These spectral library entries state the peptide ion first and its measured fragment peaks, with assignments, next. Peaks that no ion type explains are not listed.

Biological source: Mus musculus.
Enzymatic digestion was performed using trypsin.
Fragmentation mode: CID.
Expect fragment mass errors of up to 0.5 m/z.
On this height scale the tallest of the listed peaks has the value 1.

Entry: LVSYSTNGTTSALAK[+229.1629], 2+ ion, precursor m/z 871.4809
376.21;0.444 (y1),
447.34;0.451 (y2),
560.37;0.274 (y3),
718.28;0.209 (y5),
721.81;0.137 (y12²⁺),
765.30;0.409 (b7),
819.47;0.283 (y6),
822.30;0.084 (b8),
862.52;1.000 (prec-H2O²⁺),
920.42;0.345 (y7),
977.55;0.234 (y8),
1192.65;0.088 (y10),
1279.59;0.138 (y11),
1348.62;0.131 (b14-H2O),
1366.59;0.171 (b14)
Confidence in the match: very high